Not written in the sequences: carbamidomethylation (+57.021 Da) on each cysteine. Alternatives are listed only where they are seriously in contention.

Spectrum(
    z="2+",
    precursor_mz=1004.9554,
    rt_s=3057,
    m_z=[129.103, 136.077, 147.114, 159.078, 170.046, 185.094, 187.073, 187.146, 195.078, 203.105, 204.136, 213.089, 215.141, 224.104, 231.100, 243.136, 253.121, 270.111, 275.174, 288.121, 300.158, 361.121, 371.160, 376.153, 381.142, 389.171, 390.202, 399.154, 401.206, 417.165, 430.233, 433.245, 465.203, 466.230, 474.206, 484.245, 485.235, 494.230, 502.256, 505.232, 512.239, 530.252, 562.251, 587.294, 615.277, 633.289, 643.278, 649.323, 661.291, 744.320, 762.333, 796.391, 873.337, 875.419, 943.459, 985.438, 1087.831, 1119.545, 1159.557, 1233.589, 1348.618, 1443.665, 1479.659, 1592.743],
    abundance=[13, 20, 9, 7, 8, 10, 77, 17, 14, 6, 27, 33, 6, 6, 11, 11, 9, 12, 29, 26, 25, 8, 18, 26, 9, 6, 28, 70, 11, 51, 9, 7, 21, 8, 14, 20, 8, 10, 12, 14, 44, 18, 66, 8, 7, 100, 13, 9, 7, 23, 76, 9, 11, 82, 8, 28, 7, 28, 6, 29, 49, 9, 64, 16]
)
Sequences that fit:
#1 ETGEIMDNLMLEAGDDAGK - firm
Chemical formula: C81H133N21O34S2; Calculated mass: 2007.8765 Da; Error: +9.8 ppm; Stretches of unproven order: E1-T2, L9-M10
Peak identities: 633.289 -> y7, 875.419 -> y9, 187.073 -> GE internal, 762.333 -> y8, 399.154 -> b4-H2O, 562.251 -> y6, 1479.659 -> y14, 417.165 -> b4, 1348.618 -> y13, 512.239 -> b5-H2O, 213.089 -> b2-H2O, 1233.589 -> y12, 275.174 -> y3, 985.438 -> b9-H2O, 390.202 -> y4, 1119.545 -> y11, 204.136 -> y2, 288.121 -> b3, 300.158 -> GEI internal, 744.320 -> y8-H2O, 530.252 -> b5, 1592.743 -> y15, 474.206 -> IMDN internal, 505.232 -> y5, 643.278 -> b6-H2O, 129.103 -> y1-H2O, 502.256 -> a5, 270.111 -> b3-H2O, 873.337 -> b8-NH3, 231.100 -> b2, 243.136 -> EI internal, 401.206 -> TGEI internal, 147.114 -> y1, 361.121 -> MDN internal, 615.277 -> y7-H2O, 661.291 -> b6, 159.078 -> TG internal, 389.171 -> a4, 215.141 -> EI-CO internal, 203.105 -> a2

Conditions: The sample originates from Homo sapiens. Fragmentation was done with HCD.